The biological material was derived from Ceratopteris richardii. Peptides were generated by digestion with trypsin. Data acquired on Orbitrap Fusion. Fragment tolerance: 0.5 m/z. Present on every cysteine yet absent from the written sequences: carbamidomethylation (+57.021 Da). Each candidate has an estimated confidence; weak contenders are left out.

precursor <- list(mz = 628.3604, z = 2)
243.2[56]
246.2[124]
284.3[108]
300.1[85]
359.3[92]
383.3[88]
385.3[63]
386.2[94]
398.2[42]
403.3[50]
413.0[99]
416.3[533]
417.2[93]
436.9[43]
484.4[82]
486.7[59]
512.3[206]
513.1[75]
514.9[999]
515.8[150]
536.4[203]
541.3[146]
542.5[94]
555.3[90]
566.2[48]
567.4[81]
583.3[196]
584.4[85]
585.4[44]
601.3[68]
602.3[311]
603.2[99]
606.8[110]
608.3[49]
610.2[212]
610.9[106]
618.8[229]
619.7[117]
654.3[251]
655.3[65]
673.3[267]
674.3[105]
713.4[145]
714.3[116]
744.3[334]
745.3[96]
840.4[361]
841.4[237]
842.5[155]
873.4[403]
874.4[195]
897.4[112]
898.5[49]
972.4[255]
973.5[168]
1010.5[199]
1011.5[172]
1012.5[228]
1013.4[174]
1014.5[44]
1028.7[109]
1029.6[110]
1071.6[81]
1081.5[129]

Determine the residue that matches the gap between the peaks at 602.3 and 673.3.
The spacing comes out at 71.0. That corresponds to alanine (A), residue mass 71.0.

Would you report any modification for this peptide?
None to report.

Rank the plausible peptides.
- LAVVEAAWGLAR, almost certain, 99%

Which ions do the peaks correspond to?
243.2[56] unassigned
246.2[124] y2
284.3[108] b3
300.1[85] unassigned
359.3[92] y3
383.3[88] b4
385.3[63] unassigned
386.2[94] unassigned
398.2[42] y4-H2O
403.3[50] unassigned
413.0[99] unassigned
416.3[533] y4
417.2[93] y4 iso1
436.9[43] unassigned
484.4[82] a5
486.7[59] y9(2+)
512.3[206] b5
513.1[75] b5 iso1
514.9[999] unassigned
515.8[150] unassigned
536.4[203] y10(2+)
541.3[146] unassigned
542.5[94] unassigned
555.3[90] a6
566.2[48] unassigned
567.4[81] unassigned
583.3[196] b6
584.4[85] b6 iso1
585.4[44] unassigned
601.3[68] unassigned
602.3[311] y5
603.2[99] y5 iso1
606.8[110] unassigned
608.3[49] unassigned
610.2[212] unassigned
610.9[106] unassigned
618.8[229] unassigned
619.7[117] unassigned
654.3[251] b7
655.3[65] b7 iso1
673.3[267] y6
674.3[105] y6 iso1
713.4[145] unassigned
714.3[116] unassigned
744.3[334] y7
745.3[96] y7 iso1
840.4[361] b8
841.4[237] b8 iso1
842.5[155] unassigned
873.4[403] y8
874.4[195] y8 iso1
897.4[112] b9
898.5[49] b9 iso1
972.4[255] y9
973.5[168] y9 iso1
1010.5[199] b10
1011.5[172] unassigned
1012.5[228] unassigned
1013.4[174] unassigned
1014.5[44] unassigned
1028.7[109] unassigned
1029.6[110] unassigned
1071.6[81] y10
1081.5[129] b11